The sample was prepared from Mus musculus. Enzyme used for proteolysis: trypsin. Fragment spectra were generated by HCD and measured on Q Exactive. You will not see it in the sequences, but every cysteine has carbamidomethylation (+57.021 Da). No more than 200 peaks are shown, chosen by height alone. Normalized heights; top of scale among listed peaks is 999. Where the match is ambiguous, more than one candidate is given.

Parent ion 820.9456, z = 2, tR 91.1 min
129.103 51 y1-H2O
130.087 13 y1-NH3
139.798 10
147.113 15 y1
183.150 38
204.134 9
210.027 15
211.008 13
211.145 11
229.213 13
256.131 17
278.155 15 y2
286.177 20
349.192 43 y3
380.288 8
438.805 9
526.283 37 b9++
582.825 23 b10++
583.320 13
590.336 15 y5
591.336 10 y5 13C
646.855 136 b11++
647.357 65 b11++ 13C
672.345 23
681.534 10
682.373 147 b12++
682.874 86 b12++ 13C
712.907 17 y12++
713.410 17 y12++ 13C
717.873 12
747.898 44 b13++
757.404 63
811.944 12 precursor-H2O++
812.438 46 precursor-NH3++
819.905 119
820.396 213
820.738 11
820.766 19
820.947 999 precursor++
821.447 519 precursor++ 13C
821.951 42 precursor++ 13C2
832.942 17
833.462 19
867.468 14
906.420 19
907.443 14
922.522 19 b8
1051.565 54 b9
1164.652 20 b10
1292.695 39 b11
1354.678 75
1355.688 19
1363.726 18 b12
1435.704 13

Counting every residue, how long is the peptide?
The peptide is 14 residues long.

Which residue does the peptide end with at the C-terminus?
Lysine [K].

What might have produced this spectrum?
{"SEVLRVTHELQAMK": "confident"}

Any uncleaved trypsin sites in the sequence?
Yes; the enzyme missed 1, after R5.